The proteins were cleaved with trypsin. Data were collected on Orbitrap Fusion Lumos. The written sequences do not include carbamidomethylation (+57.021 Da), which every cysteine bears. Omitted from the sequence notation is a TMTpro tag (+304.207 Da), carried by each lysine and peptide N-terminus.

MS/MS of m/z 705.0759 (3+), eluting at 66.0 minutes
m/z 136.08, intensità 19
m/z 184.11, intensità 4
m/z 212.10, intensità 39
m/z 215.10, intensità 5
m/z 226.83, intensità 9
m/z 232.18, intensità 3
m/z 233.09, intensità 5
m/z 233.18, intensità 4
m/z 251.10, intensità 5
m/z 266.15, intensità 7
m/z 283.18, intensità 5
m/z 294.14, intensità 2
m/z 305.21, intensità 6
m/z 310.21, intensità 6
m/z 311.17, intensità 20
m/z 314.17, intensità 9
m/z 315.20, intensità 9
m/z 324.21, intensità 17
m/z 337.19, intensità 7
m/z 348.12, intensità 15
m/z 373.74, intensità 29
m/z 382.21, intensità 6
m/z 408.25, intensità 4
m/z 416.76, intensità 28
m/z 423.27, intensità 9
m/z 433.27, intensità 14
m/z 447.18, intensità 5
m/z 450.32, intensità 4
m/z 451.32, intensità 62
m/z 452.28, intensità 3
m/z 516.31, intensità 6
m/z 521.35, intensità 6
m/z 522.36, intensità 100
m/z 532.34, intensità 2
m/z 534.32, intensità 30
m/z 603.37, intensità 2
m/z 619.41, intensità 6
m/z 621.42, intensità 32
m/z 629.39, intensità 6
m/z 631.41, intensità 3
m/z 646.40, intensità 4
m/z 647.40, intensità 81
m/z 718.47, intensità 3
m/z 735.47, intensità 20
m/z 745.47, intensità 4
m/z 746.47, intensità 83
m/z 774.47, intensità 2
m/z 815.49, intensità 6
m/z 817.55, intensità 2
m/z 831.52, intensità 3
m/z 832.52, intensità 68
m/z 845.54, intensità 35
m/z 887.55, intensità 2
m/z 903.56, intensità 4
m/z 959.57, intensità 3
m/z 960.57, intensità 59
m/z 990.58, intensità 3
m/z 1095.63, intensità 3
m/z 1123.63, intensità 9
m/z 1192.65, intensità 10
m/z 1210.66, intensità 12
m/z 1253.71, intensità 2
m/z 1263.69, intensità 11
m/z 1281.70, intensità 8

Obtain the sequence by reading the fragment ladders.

The neutral mass of the precursor (m/z 705.0759, 3+) is 2112.206 Da.

The y series is read from the C-terminus and starts from water plus a proton (19.018):
y1 451.32: +432.30 = K(+304.21)
y2 522.36: +71.04 = A
y3 621.42: +99.06 = V
y4 735.47: +114.05 = N
y5 832.52: +97.05 = P
y6 903.56: +71.04 = A
y7 990.58: +87.02 = S
From the end of the y ladder to the whole peptide (MH+): 1122.63 = an unassigned stretch

b ladder, starting at 1.007 for a proton, read from the N-terminus:
b1 433.27: +432.26 = Q with the terminal +304.21
b2 534.32: +101.05 = T
b3 647.40: +113.08 = L/I
b4 746.47: +99.07 = V
b5 845.54: +99.07 = V
b6 960.57: +115.03 = D
b7 1123.63: +163.06 = Y
b8 1210.66: +87.03 = S
b9 1281.70: +71.04 = A

The match is the peptide QTIVVDYSAPNVAK. Its calculated mass is 2112.208 Da. The ladders do not distinguish L from I.

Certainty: 99%
Peaks accounted for:
136.08,imm. Y
184.11,internal PN-CO
212.10,internal PN
215.10,internal VD
233.09,internal YS-H2O
251.10,internal YS
305.21,cleaved tag
311.17,internal PNV
314.17,internal VVD
382.21,internal APNV
408.25,y5-NH3^2
416.76,y5^2
433.27,b1
451.32,y1
452.28,y6^2
516.31,b2-H2O
522.36,y2
534.32,b2
619.41,a3
621.42,y3
629.39,b3-H2O
647.40,b3
718.47,a4
735.47,y4
746.47,b4
815.49,y5-NH3
817.55,a5
832.52,y5
845.54,b5
903.56,y6
960.57,b6
990.58,y7
1095.63,a7
1123.63,b7
1192.65,b8-H2O
1210.66,b8
1253.71,a9
1263.69,b9-H2O
1281.70,b9